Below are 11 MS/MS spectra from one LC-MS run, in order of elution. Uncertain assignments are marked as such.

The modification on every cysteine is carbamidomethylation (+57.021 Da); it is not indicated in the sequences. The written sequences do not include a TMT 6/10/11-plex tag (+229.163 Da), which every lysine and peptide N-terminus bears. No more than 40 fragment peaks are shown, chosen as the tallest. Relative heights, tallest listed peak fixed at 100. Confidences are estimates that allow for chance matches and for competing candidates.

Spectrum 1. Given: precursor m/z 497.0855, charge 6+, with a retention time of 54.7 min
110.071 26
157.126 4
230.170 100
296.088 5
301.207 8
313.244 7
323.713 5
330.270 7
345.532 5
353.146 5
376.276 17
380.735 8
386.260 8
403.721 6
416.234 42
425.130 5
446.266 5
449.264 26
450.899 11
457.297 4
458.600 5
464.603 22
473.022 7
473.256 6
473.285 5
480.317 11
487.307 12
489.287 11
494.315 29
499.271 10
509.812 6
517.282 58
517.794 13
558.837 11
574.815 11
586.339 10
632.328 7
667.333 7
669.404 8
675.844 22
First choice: ADTLKEES[Phospho]DVSDNHHNNRK as its M+1 isotope (confidence 0.95)
Mods: phosphorylation on S8 | Theoretical neutral mass: 2975.4707 Da | Intensity explained: 76% | Organism: Plasmodium falciparum | Order not fixed by the main ion series: L4-K5, E7-V10, N17-R18
Matched peaks: 376.276 (y_1), 323.713 (y_3++), 380.735 (y_4++), 449.264 (y_5++), 517.794 (y_6++), 345.532 (y_6+++), 574.815 (y_7++), 632.328 (y_8++), 675.844 (y_9++), 450.899 (y_9+++), 301.207 (b_1), 416.234 (b_2), 517.282 (b_3), 494.315 (b_5++), 558.837 (b_6++), 667.333 (y_9-NH3++), 499.271 (b_3-H2O), 489.287 (a_3), 487.307 (KE internal), 110.071 (imm(H)), 230.170 (cleaved tag)

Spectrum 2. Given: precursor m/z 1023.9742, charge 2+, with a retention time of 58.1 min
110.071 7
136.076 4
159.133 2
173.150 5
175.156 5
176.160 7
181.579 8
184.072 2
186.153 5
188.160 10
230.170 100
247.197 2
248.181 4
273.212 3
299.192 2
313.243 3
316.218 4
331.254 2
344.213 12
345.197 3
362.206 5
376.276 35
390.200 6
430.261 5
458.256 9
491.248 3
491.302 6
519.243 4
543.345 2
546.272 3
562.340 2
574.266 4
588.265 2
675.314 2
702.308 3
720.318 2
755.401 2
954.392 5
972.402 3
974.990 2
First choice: CESNHDINY[Phospho]IDK as its M+1 isotope (confidence 0.80) or CES[Phospho]NHDINYIDK as its M+1 isotope (confidence 0.10)
Organism: Plasmodium falciparum
Matched peaks for the first candidate: 376.276 (y_1), 491.302 (y_2), 390.200 (b_1), 519.243 (b_2), 720.318 (b_4), 972.402 (b_6), 588.265 (b_3-H2O), 702.308 (b_4-H2O), 954.392 (b_6-H2O), 362.206 (a_1), 491.248 (a_2), 110.071 (imm(H)), 136.076 (imm(Y)), 230.170 (cleaved tag)

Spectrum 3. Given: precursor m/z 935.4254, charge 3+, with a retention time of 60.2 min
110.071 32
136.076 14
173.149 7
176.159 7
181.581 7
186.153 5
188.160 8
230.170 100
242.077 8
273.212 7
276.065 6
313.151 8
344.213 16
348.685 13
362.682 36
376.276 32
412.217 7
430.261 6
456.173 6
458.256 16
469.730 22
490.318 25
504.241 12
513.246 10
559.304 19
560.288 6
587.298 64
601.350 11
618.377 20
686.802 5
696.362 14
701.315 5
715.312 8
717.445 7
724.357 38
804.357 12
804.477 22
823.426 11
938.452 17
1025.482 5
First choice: NNEHVDSYDS[Phospho]GVDCVSVQNK (confidence 0.90) or NNEHVDS[Phospho]YDSGVDCVSVQNK (confidence 0.05)
Mods: phosphorylation on S10 | Theoretical neutral mass: 2803.2526 Da | Intensity explained: 86% | Organism: Plasmodium falciparum | Specificity: one end was not made by the enzyme | Order not fixed by the main ion series: Y8-V15
Matched peaks for the first candidate: 376.276 (y_1), 490.318 (y_2), 618.377 (y_3), 717.445 (y_4), 804.477 (y_5), 344.213 (b_1), 458.256 (b_2), 587.298 (b_3), 724.357 (b_4), 362.682 (b_4++), 823.426 (b_5), 412.217 (b_5++), 938.452 (b_6), 469.730 (b_6++), 1025.482 (b_7), 513.246 (b_7++), 601.350 (y_3-NH3), 504.241 (b_7-H2O++), 686.802 (b_10-H3PO4++), 715.312 (b_11-H3PO4++), 430.261 (a_2), 559.304 (a_3), 696.362 (a_4), 276.065 (DC internal), 110.071 (imm(H)), 136.076 (imm(Y)), 230.170 (cleaved tag)

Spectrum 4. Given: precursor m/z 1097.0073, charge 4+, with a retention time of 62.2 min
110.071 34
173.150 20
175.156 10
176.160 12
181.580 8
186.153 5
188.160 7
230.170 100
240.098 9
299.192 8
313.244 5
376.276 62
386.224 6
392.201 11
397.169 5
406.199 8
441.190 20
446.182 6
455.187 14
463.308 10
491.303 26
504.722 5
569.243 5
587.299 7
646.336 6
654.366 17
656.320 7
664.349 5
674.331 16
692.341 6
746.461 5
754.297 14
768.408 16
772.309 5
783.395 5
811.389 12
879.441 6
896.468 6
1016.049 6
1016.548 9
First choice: S[Phospho]SSNSHVESNTFQNKEETEVNADSAEQQNYDK as its M+1 isotope (confidence 0.85)
Mods: phosphorylation on S1 | Theoretical neutral mass: 4383.0021 Da | Intensity explained: 69% | Organism: Plasmodium falciparum | Order not fixed by the main ion series: S2-S5, S9-D23, S24-Q27
Matched peaks: 376.276 (y_1), 491.303 (y_2), 654.366 (y_3), 768.408 (y_4), 896.468 (y_5), 656.320 (y_9++), 397.169 (b_1), 772.309 (b_5), 455.187 (b_6++), 504.722 (b_7++), 569.243 (b_8++), 879.441 (y_5-NH3), 386.224 (b_2-H3PO4), 587.299 (b_4-H3PO4), 674.331 (b_5-H3PO4), 754.297 (b_5-H2O), 811.389 (b_6-H3PO4), 406.199 (b_6-H3PO4++), 446.182 (b_6-H2O++), 110.071 (imm(H)), 230.170 (cleaved tag)

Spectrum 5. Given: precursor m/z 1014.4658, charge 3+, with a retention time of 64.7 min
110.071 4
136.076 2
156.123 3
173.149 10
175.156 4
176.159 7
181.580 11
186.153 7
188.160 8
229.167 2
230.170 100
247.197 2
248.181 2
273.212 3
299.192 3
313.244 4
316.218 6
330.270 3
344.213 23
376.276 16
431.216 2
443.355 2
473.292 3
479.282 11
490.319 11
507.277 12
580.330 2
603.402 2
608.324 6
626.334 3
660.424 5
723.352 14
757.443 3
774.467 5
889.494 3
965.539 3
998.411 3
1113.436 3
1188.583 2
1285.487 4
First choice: NYTNCDDGDKINS[Phospho]DDNGINK as its M+2 isotope (confidence 0.55) or NYT[Phospho]NCDDGDKIN[Deamidated]SDDNGINK as its M+1 isotope (confidence 0.20) or NYT[Phospho]N[Deamidated]CDDGDKINSDDNGINK as its M+1 isotope (confidence 0.15)
Organism: Plasmodium falciparum
Matched peaks for the first candidate: 376.276 (y_1), 490.319 (y_2), 603.402 (y_3), 660.424 (y_4), 774.467 (y_5), 889.494 (y_6), 344.213 (b_1), 507.277 (b_2), 608.324 (b_3), 473.292 (y_2-NH3), 757.443 (y_5-NH3), 316.218 (a_1), 479.282 (a_2), 580.330 (a_3), 136.076 (imm(Y)), 230.170 (cleaved tag)

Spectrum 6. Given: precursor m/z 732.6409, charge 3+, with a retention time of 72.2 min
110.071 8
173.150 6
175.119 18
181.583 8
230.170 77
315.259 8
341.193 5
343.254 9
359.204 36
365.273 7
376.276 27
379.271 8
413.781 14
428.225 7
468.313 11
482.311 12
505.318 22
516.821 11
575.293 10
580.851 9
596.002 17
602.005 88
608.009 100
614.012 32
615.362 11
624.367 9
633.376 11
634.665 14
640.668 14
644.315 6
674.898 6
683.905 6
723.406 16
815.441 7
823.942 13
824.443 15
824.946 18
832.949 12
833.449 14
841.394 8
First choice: LGKS[Phospho]HS[Phospho]QS[Phospho]FS[Phospho]PSR (confidence 0.55)
Matched peaks: 175.119 (y_1), 359.204 (y_3), 343.254 (b_1), 379.271 (b_3++), 341.193 (y_3-H2O), 428.225 (y_4-H3PO4), 575.293 (y_5-H3PO4), 413.781 (b_4-H3PO4++), 482.311 (b_5-H3PO4++), 315.259 (a_1), 110.071 (imm(H)), 230.170 (cleaved tag)

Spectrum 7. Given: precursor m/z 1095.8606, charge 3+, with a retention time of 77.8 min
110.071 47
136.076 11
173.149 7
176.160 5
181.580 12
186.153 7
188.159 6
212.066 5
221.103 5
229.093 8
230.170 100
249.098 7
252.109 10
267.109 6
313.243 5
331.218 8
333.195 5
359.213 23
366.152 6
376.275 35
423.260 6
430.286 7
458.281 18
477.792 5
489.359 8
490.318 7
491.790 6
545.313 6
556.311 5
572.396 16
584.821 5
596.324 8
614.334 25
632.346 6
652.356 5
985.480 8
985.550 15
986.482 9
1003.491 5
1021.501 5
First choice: EVSSPYEHNNIVENNVT[Phospho]PNSDM[Oxidation]LK as its M+1 isotope (confidence 0.55) or EVSSPYEHNNIVENNVTPNS[Phospho]DM[Oxidation]LK as its M+1 isotope (confidence 0.30)
Organism: Plasmodium falciparum
Matched peaks for the first candidate: 376.275 (y_1), 489.359 (y_2), 359.213 (b_1), 458.281 (b_2), 545.313 (b_3), 632.346 (b_4), 1021.501 (b_7), 572.396 (y_3-CH4SO), 985.550 (y_7-CH4SO), 614.334 (b_4-H2O), 1003.491 (b_7-H2O), 331.218 (a_1), 430.286 (a_2), 229.093 (NN internal), 249.098 (EH-H2O internal), 252.109 (HN internal), 267.109 (EH internal), 366.152 (HNN internal), 110.071 (imm(H)), 136.076 (imm(Y)), 230.170 (cleaved tag)

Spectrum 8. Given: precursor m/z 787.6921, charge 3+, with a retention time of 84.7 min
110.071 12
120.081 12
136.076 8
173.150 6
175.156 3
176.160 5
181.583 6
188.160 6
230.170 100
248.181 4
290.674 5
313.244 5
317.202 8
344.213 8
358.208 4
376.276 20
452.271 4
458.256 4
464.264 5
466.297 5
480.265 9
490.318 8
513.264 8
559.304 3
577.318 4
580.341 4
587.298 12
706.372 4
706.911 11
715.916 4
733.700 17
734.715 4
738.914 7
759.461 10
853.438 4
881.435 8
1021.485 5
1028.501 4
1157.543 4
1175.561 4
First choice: NNEFFFEN[Deamidated]S[Phospho]M[Oxidation]ERNK (confidence 0.65) or NNEFFFENS[Phospho]M[Oxidation]ERN[Deamidated]K (confidence 0.15) or NNEFFFENS[Phospho]M[Oxidation]ERNK as its M+1 isotope (confidence 0.05)
Organism: Plasmodium falciparum
Matched peaks for the first candidate: 376.276 (y_1), 490.318 (y_2), 344.213 (b_1), 458.256 (b_2), 587.298 (b_3), 881.435 (b_5), 1028.501 (b_6), 1157.543 (b_7), 559.304 (a_3), 853.438 (a_5), 120.081 (imm(F)), 230.170 (cleaved tag)

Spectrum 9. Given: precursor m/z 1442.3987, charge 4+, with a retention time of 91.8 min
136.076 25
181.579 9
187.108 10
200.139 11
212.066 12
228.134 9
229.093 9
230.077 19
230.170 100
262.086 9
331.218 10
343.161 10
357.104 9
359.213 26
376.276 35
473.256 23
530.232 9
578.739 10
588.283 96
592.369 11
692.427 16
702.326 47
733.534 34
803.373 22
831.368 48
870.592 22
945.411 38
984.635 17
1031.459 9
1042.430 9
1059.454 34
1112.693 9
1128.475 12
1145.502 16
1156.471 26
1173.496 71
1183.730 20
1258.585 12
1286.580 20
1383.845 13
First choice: TIHS[Phospho]FNS[Phospho]LFWHWITEMFEDSIKWRTEHENCINNNNT[Phospho]CK (confidence 0.10) or TIHS[Phospho]FNSLFWHWITEMFEDS[Phospho]IKWRTEHENCINNNNT[Phospho]CK (confidence 0.10) or TIHS[Phospho]FNSLFWHWIT[Phospho]EMFEDSIKWRTEHENCINNNNT[Phospho]CK (confidence 0.05) or TIHS[Phospho]FNSLFWHWITEMFEDSIKWRT[Phospho]EHENCINNNNT[Phospho]CK (confidence 0.05)
Matched peaks for the first candidate: 376.276 (y_1), 831.368 (y_4), 945.411 (y_5), 1059.454 (y_6), 530.232 (y_6++), 1173.496 (y_7), 1286.580 (y_8), 331.218 (b_1), 1042.430 (y_6-NH3), 1156.471 (y_7-NH3), 578.739 (y_7-NH3++), 230.170 (cleaved tag)

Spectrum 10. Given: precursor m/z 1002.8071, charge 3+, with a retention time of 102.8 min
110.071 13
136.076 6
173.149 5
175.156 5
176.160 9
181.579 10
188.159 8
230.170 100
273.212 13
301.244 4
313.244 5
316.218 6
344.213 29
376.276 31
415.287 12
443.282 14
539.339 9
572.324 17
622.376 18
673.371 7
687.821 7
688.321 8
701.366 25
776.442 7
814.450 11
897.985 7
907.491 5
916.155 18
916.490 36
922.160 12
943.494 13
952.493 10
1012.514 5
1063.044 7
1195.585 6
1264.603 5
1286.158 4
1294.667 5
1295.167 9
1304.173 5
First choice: NVEELES[Phospho]LKSAGDT[Phospho]NNM[Oxidation]YK as its M+1 isotope (confidence 0.35) or NVEELES[Phospho]LKS[Phospho]AGDTNNM[Oxidation]YK as its M+1 isotope (confidence 0.30) or NVEELESLKS[Phospho]AGDT[Phospho]NNM[Oxidation]YK as its M+1 isotope (confidence 0.15)
Organism: Plasmodium falciparum
Matched peaks for the first candidate: 376.276 (y_1), 539.339 (y_2), 344.213 (b_1), 443.282 (b_2), 572.324 (b_3), 701.366 (b_4), 814.450 (b_5), 943.494 (b_6), 622.376 (y_3-CH4SO), 1012.514 (b_7-H3PO4), 316.218 (a_1), 415.287 (a_2), 673.371 (a_4), 136.076 (imm(Y)), 230.170 (cleaved tag)

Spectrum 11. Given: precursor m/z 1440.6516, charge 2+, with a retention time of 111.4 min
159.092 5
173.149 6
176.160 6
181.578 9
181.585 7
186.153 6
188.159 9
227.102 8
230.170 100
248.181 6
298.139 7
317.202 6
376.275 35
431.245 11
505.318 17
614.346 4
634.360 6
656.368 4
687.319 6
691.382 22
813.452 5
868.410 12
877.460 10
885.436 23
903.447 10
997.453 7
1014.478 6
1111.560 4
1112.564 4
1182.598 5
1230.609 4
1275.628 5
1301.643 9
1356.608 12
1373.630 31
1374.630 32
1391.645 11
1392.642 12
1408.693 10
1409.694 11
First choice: SNS[Phospho]RNDEMLDPEASFWGEEK as its M+1 isotope (confidence 0.98)
Mods: phosphorylation on S3 | Theoretical neutral mass: 2878.2886 Da | Intensity explained: 74% | Organism: Plasmodium falciparum | Order not fixed by the main ion series: S3-D10, P11-E12, S14-F15
Matched peaks: 376.275 (y_1), 505.318 (y_2), 634.360 (y_3), 691.382 (y_4), 877.460 (y_5), 1111.560 (y_7), 1182.598 (y_8), 1408.693 (y_10), 317.202 (b_1), 431.245 (b_2), 997.453 (y_15-H2O++), 656.368 (b_4-H3PO4), 885.436 (b_6-H3PO4), 1014.478 (b_7-H3PO4), 1373.630 (b_10-H3PO4), 687.319 (b_10-H3PO4++), 227.102 (PE internal), 298.139 (PEA internal), 159.092 (imm(W)), 230.170 (cleaved tag), 1112.564 (y_7 13C), 1374.630 (b_10-H3PO4 13C), 1409.694 (y_10 13C)

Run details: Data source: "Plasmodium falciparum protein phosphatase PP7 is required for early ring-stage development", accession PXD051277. Sample from Plasmodium falciparum 3D7. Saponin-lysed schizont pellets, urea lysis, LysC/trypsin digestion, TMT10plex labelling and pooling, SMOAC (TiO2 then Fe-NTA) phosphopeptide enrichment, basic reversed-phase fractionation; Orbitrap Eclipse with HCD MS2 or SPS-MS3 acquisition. Sample conditions: strain: 3D7 DiCre PP7-HA:loxP; material: schizonts (saponin-lysed parasite pellet); medium: RPMI 1640 with Albumax II in human erythrocytes; extract: SMOAC phosphopeptide enrichment, basic reversed-phase fractionation; tmt channels: vehicle (DMSO) vs rapamycin-induced PP7 disruption, 5 each; fraction: fraction 4. The digesting enzyme was trypsin. Fragmentation by HCD; spectra measured on Orbitrap Eclipse.